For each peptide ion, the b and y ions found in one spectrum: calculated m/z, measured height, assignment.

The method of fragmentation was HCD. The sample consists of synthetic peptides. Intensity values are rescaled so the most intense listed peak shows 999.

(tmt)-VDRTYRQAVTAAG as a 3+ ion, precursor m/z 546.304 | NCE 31
  147.076 999 [y2]
  218.114 160 [y3]
  300.687 360 [b3(2+)]
  319.161 40 [y4]
  351.211 80 [b4(2+)]
  444.266 519 [b2]
  510.793 280 [b6(2+)]
  574.822 40 [b7(2+)]
  597.323 839 [y11(2+)]
  610.341 80 [b8(2+)]
  659.875 160 [b9(2+)]
  710.399 360 [b10(2+)]
  745.917 839 [b11(2+)]
  781.436 80 [b12(2+)]
  936.490 40 [y9]
  1037.537 80 [y10]

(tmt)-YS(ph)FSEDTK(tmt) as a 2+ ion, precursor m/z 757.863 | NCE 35
  376.276 270 [y1]
  393.234 450 [b1]
  477.323 999 [y2]
  560.232 30 [b2]
  592.350 150 [y3]
  721.393 100 [y4]
  808.425 160 [y5]
  955.493 170 [y6]
  1038.402 40 [b6]
  1122.492 10 [y7]

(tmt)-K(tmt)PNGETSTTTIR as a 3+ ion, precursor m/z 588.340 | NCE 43
  175.119 999 [y1]
  288.203 140 [y2]
  294.218 460 [b1(2+)]
  342.744 40 [b2(2+)]
  389.251 90 [y3]
  399.766 170 [b3(2+)]
  428.276 130 [b4(2+)]
  490.298 110 [y4]
  492.798 420 [b5(2+)]
  543.321 250 [b6(2+)]
  586.837 280 [b7(2+)]
  587.428 270 [b1]
  588.796 20 [y11(2+)]
  591.346 100 [y5]
  637.361 150 [b8(2+)]
  678.378 160 [y6]
  687.885 80 [b9(2+)]
  738.409 20 [b10(2+)]
  779.426 220 [y7]
  908.468 40 [y8]
  965.490 110 [y9]
  984.588 10 [b5]
  1079.533 100 [y10]
  1176.585 589 [y11]

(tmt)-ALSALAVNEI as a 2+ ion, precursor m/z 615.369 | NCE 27
  132.102 10 [y1]
  261.145 80 [y2]
  375.187 200 [y3]
  414.291 30 [b2]
  474.256 40 [y4]
  501.323 20 [b3]
  545.293 20 [y5]
  572.361 160 [b4]
  685.445 430 [b5]
  756.482 999 [b6]
  855.550 699 [b7]
  969.593 180 [b8]
  1098.636 30 [b9]

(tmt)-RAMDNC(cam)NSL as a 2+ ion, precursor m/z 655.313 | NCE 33
  132.102 50 [y1]
  219.134 180 [y2]
  333.177 60 [y3]
  352.192 799 [b4(2+)]
  386.271 90 [b1]
  409.213 110 [b5(2+)]
  489.228 200 [b6(2+)]
  493.208 40 [y4]
  546.250 999 [b7(2+)]
  588.349 90 [b3]
  589.766 969 [b8(2+)]
  607.250 150 [y5]
  703.376 629 [b4]
  817.419 100 [b5]
  977.449 60 [b6]
  1091.492 150 [b7]

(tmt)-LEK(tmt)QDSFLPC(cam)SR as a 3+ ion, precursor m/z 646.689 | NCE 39
  175.119 360 [y1]
  260.121 310 [y4(2+)]
  262.151 90 [y2]
  343.254 180 [b1]
  415.281 120 [b3(2+)]
  422.182 30 [y3]
  472.297 200 [b2]
  479.310 90 [b4(2+)]
  519.234 440 [y4]
  536.824 999 [b5(2+)]
  580.340 360 [b6(2+)]
  632.318 120 [y5]
  653.874 709 [b7(2+)]
  710.416 340 [b8(2+)]
  733.885 120 [y10(2+)]
  779.387 90 [y6]
  798.406 100 [y11(2+)]
  838.958 30 [b10(2+)]
  866.419 689 [y7]
  882.474 140 [b11(2+)]
  981.446 110 [y8]
  1109.504 40 [y9]